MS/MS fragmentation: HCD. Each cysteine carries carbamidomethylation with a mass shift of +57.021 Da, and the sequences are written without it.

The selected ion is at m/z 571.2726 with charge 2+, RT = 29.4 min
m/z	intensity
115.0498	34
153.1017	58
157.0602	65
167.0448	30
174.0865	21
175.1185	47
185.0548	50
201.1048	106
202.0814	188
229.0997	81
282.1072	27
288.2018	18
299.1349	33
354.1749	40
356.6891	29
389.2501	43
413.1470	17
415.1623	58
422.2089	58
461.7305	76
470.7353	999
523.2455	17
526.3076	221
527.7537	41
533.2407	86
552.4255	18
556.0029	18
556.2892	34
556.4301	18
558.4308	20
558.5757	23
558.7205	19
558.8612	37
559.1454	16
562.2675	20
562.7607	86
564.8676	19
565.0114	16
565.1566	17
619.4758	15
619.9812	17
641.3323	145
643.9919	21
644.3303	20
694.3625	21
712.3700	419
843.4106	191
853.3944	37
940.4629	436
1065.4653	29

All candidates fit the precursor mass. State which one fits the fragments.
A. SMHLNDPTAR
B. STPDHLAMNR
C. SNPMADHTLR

C fits best. Count of matched b and y ions: 2 for A, 3 for B and 14 for C.

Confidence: 99%
Peak assignments:
174.0865,a2
175.1185,y1
185.0548,b2-17
201.1048,int. PM-28
202.0814,b2
229.0997,int. PM
282.1072,b3-17
288.2018,y2
299.1349,b3
356.6891,y6^2
389.2501,y3
413.1470,b4-17
415.1623,int. PMAD
422.2089,y7^2
461.7305,y8-18^2
470.7353,y8^2
526.3076,y4
527.7537,y9^2
562.2675,prec-18^2
562.7607,prec-17^2
641.3323,y5
694.3625,y6-18
712.3700,y6
843.4106,y7
940.4629,y8